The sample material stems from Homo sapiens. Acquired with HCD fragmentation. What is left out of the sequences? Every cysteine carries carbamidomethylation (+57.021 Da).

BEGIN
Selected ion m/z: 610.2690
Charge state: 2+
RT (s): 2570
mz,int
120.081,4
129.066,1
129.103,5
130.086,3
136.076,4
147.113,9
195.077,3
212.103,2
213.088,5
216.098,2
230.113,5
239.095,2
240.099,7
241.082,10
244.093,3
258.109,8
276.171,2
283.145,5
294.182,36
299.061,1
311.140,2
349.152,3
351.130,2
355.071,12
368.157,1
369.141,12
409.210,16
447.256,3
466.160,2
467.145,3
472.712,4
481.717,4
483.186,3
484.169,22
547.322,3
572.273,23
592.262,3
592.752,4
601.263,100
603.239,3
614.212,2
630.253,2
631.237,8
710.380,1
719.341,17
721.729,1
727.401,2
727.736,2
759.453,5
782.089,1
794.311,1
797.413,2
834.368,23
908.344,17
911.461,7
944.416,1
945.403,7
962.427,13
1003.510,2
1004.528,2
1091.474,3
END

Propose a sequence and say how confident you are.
{"QEQDFYDFK": "very high, 99%"}

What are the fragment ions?
147.113 y1 +K
294.182 y2 +F
409.210 y3 +D
572.273 y4 +Y
719.341 y5 +F
834.368 y6 +D
962.427 y7 +Q
481.717 y7²⁺
1091.474 y8 +E
258.109 b2 +QE
129.103 y1-H2O
130.086 y1-NH3
276.171 y2-H2O
944.416 y7-H2O
945.403 y7-NH3
472.712 y7-H2O²⁺
240.099 b2-H2O
241.082 b2-NH3
368.157 b3-H2O
369.141 b3-NH3
483.186 b4-H2O
484.169 b4-NH3
630.253 b5-H2O
631.237 b5-NH3
908.344 b7-H2O
230.113 a2
601.263 precursor-H2O²⁺
216.098 int QD-CO
244.093 int QD
283.145 int FY-CO
311.140 int FY
120.081 imm. F
136.076 imm. Y

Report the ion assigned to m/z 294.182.
Peak m/z 294.182 -> y2: the last 2 residues (FK), charge 1+.

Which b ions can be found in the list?
b2.

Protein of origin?
Glutathione peroxidase 7 (GPX7, Q96SL4), residues 21 to 29.

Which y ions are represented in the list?
y1, y2, y3, y4, y5, y6, y7 and y8.